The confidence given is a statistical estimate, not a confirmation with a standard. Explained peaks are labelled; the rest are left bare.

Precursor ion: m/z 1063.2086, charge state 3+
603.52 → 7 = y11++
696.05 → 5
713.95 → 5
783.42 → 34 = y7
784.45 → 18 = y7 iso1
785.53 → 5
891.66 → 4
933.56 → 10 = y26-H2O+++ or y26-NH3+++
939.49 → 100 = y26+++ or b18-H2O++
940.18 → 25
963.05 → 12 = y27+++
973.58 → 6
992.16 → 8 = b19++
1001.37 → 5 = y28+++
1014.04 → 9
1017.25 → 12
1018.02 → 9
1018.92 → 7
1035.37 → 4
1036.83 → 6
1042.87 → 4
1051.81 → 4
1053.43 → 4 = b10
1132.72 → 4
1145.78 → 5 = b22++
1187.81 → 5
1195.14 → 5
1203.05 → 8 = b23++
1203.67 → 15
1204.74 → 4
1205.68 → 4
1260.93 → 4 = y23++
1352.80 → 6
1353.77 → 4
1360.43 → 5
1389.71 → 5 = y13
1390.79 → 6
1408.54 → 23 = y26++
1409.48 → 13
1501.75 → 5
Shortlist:
1) SVDAPPTQQEPPSVHDLPSPPLDPPELLSK: strong
Mods: none; Precursor mass error: -1.4 ppm; Explained intensity: 57%; Bonds covered: 9 of 29; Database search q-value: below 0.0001; Order taken from the database: S1-V2, P5-T7, Q8-E10, P11-L17, P18-S19, P20-L22, P24-K30

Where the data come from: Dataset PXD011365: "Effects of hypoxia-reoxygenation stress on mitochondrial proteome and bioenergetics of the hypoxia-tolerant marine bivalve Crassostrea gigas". The sample derives from Magallana gigas. The enzyme used for digestion was trypsin. Expect fragment mass errors of up to 0.5 m/z.